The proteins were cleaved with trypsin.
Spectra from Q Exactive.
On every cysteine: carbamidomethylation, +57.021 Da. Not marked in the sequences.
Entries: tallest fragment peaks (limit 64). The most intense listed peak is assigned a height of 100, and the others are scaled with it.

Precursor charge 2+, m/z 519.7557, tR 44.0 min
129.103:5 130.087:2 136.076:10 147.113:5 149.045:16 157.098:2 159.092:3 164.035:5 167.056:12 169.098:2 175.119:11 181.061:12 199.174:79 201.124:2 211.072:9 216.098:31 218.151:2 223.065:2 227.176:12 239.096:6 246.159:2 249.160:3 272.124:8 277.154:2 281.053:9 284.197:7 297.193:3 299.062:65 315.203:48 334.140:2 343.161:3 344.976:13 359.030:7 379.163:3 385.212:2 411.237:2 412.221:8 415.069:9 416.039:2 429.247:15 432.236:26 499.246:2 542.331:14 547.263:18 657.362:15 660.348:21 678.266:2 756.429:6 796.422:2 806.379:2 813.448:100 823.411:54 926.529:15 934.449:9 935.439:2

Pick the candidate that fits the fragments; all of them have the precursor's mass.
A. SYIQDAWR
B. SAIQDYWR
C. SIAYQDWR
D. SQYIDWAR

Candidate D: SQYIDWAR. Matches among the b and y ions: 3 for A, 1 for B, 2 for C and 8 for D.

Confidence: 99%
Fragment ions:
| m/z | ion |
|---|---|
| 136.076 | Imm-Y |
| 159.092 | Imm-W |
| 175.119 | y1 |
| 216.098 | b2 |
| 246.159 | y2 |
| 379.163 | b3 |
| 432.236 | y3 |
| 547.263 | y4 |
| 660.348 | y5 |
| 806.379 | y6-NH3 |
| 823.411 | y6 |
| 934.449 | y7-NH3 |
Further peaks fit a co-eluting peptide: IIGVDINPAK (2+), giving y1 147.113, y2 218.151, b2 227.176, b3 284.197, y3 315.203, y4 429.247, y5 542.331, y6 657.362, y7 756.429, y8 813.448, y9 926.529